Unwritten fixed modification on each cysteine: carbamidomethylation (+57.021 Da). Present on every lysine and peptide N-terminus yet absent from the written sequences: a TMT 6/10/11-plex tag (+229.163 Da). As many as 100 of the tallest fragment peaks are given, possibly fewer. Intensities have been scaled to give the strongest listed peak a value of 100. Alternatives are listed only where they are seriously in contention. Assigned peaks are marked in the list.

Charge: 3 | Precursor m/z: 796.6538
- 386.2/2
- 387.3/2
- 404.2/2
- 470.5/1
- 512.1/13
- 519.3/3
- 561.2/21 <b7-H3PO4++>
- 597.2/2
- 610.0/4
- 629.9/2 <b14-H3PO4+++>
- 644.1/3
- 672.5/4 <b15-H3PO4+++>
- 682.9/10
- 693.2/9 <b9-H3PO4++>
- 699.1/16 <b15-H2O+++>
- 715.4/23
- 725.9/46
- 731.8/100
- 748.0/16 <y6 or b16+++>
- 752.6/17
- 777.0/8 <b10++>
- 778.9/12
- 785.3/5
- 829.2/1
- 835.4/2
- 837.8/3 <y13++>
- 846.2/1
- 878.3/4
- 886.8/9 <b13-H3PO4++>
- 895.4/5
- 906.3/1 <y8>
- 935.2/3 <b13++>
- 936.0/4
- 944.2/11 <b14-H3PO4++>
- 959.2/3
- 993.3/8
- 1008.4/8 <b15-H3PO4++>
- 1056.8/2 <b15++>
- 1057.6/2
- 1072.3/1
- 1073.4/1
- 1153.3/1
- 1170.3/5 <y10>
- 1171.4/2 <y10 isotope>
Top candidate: SQIRS(+79.97)RT(+79.97)PS(+79.97)ASNDDQQE, 35% / S(+79.97)QIRSRT(+79.97)PS(+79.97)ASNDDQQE, 30% / S(+79.97)QIRS(+79.97)RTPS(+79.97)ASNDDQQE, 15% / S(+79.97)QIRS(+79.97)RT(+79.97)PSASNDDQQE, 10%
Too few site-determining ions to place the modification firmly.
Protein: Small glutamine-rich tetratricopeptide repeat-containing protein alpha (SGTA, O43765)
Organism: Homo sapiens
Neutral mass: 2386.940 Da

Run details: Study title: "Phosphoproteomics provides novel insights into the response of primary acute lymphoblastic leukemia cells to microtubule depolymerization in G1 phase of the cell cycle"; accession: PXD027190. The sample is from Homo sapiens. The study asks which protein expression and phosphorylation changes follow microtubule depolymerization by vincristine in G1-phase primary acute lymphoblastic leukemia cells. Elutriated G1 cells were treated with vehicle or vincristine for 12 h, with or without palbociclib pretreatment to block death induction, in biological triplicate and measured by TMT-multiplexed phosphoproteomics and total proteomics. Sample details: strain: ALL-5 primary acute lymphoblastic leukemia cells; material: cells (G1 phase, elutriated); health: acute lymphoblastic leukemia; medium: Iscove's Modified Dulbecco's Medium with supplements; extract: phosphopeptide enriched (TiO2 and Fe-NTA). Protein digestion was performed with trypsin. MS used: Orbitrap Fusion Lumos. Expect fragment mass errors of up to 0.5 m/z.